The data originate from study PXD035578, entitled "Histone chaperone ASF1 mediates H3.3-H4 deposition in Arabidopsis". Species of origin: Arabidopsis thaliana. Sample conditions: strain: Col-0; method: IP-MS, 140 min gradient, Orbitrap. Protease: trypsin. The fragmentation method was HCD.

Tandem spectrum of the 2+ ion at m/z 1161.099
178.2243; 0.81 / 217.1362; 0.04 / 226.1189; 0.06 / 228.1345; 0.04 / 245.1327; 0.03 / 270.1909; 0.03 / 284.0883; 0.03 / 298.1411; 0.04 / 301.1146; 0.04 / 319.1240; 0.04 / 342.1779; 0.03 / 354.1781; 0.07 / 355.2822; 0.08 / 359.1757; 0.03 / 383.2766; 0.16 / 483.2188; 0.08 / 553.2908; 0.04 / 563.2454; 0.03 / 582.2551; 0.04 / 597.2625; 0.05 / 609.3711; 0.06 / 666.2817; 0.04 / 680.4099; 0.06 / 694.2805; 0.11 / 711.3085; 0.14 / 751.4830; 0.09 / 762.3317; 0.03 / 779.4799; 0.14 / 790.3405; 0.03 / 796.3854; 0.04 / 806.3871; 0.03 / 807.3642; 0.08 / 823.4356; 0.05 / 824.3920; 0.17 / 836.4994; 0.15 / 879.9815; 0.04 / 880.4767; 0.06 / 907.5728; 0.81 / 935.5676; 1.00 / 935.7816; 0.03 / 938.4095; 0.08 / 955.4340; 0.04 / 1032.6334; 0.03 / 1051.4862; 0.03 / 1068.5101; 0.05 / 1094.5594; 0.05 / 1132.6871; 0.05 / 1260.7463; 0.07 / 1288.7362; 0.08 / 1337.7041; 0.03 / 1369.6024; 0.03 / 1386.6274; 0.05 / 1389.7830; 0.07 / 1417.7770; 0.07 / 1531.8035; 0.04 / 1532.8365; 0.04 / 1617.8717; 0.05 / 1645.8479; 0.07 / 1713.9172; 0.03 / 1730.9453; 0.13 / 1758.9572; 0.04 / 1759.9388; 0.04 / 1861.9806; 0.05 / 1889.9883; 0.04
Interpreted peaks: 319.1240 [y3 +NGE], 563.2454 [y5 +MI], 1386.6274 [y12], 270.1909 [b2 +RI], 383.2766 [b3 +I], 609.3711 [b5 +PE], 680.4099 [b6 +A], 779.4799 [b7 +V], 836.4994 [b8 +G], 935.5676 [b9 +V], 1032.6334 [b10 +P], 1288.7362 [b12 +QQ], 1417.7770 [b13 +E], 1531.8035 [b14 +N], 1645.8479 [b15 +N], 823.4356 [b15(2+)], 1758.9572 [b16 +I], 879.9815 [b16(2+)], 1889.9883 [b17 +M], 301.1146 [y3-18], 1369.6024 [y12-17], 355.2822 [a3], 751.4830 [a7], 907.5728 [a9], 1260.7463 [a12], 1389.7830 [a13], 1617.8717 [a15], 1730.9453 [a16], 228.1345 [internal-AVG], 298.1411 [internal-PEA], 342.1779 [internal-NNI], 354.1781 [internal-PQQ], 359.1757 [internal-NIM], 483.2188 [internal-PQQE], 597.2625 [internal-PQQEN], 711.3085 [internal-PQQENN], 880.4767 [b16(2+)+i]
Peptide: RIIPEAVGVPQQENNIMINGE (confident)
Molecular formula: C99H165N29O33S
Calculated mass: 2320.1845 Da
Intensity explained: 66%
Bonds covered: 15 of 20
Neutral mass: 2320.183 Da
Peptide ends: one end was not made by the enzyme
Residues whose order the peaks leave open: R1-I2, P4-E5, N19-E21